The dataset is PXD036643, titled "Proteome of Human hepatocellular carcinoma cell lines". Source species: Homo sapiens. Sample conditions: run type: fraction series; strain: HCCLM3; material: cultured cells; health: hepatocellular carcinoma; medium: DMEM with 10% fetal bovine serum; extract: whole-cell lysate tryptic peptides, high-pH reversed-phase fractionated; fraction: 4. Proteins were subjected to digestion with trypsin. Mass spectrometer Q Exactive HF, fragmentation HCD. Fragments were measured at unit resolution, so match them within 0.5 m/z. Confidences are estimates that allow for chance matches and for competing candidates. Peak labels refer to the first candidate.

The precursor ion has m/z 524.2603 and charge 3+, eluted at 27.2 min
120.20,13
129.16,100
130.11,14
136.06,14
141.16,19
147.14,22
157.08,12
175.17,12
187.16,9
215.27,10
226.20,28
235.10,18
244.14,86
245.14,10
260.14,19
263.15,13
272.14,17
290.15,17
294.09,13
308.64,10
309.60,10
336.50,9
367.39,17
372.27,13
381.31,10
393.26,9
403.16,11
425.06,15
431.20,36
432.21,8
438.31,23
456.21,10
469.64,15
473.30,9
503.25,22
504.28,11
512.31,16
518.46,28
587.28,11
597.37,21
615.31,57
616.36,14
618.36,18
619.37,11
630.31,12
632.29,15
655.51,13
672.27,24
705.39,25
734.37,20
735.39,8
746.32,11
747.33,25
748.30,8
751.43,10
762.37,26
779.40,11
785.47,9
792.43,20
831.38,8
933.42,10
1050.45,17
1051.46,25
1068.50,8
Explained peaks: 147.14 [y1 +K], 244.14 [y2 +P], 372.27 [y3 +K], 503.25 [y4 +M], 618.36 [y5 +D], 705.39 [y6 +S], 792.43 [y7 +S], 632.29 [b5], 779.40 [b6 +F], 1068.50 [b9 +SSD], 129.16 [y1-H2O], 226.20 [y2-H2O], 431.20 [b3-NH3], 615.31 [b5-NH3], 1050.45 [b9-H2O], 655.51 [b11-H2O++], 518.46 [precursor-H2O+++], 120.20 [F immonium], 136.06 [Y immonium], 432.21 [b3-NH3 isotope], 616.36 [b5-NH3 isotope]
Top candidate: QYRPSFSSDMKPK
Reliability: almost certain
Other contenders: none
Modifications: none
Monoisotopic mass: 1569.7610 Da
Error: -1.2 ppm
Intensity explained: 49%
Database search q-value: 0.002
Taxon: Homo sapiens
Neutral mass: 1569.759 Da
Residues the ladder does not order: Q1-S5